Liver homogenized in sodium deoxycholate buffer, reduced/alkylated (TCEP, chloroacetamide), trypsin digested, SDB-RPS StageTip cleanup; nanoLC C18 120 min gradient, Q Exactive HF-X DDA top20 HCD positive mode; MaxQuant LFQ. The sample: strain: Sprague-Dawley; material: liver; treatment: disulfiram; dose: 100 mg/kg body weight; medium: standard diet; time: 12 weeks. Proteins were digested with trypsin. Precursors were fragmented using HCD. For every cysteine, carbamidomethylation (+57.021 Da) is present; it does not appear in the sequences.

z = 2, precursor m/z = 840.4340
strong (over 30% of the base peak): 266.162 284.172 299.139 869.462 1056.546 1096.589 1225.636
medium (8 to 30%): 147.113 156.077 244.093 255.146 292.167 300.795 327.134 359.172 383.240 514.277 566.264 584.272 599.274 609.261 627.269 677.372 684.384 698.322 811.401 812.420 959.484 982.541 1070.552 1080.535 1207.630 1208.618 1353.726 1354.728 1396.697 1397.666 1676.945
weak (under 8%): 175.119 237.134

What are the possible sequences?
{"YYKENLGQGIMVHK": "very high, 99%"}

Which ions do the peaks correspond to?
147.113 → y1
284.172 → y2
383.240 → y3
514.277 → y4
684.384 → y6
869.462 → y8
982.541 → y9
1096.589 → y10
1225.636 → y11
1353.726 → y12
677.372 → y12++
327.134 → b2
584.272 → b4
698.322 → b5
811.401 → b6
1396.697 → b12
266.162 → y2-H2O
1207.630 → y11-H2O
1208.618 → y11-NH3
566.264 → b4-H2O
299.139 → a2
237.134 → internal VH
244.093 → internal EN
292.167 → internal YK
1354.728 → y12 iso1

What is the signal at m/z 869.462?
The ion observed at m/z 869.462 is y8. It represents the last 8 residues (GQGIMVHK), charge 1+.